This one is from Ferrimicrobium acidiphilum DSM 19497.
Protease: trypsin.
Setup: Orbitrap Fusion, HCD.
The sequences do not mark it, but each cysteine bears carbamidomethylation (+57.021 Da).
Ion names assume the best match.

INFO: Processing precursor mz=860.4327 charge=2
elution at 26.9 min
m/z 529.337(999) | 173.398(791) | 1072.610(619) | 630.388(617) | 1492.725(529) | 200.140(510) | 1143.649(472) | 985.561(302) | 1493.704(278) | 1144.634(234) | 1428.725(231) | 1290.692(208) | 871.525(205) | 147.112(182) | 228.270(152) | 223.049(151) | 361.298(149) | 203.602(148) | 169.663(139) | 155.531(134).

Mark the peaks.
147.112: y1
529.337: y5
630.388: y6
871.525: y8
985.561: y9
1072.610: y10
1143.649: y11
1290.692: y12
1492.725: y14
200.140: a2

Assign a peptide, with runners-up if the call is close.
NIDSM[+15.9949]ASNQITPTAIK
Probability: 0.99
Other candidates: none found

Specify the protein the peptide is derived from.
Transposase DDE domain-containing protein (FEAC_29680, A0A0D8FSU1), residues 284 to 299; it is shared, with other genes numbering 1.

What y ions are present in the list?
y1, y5, y6, y8, y9, y10, y11, y12 and y14.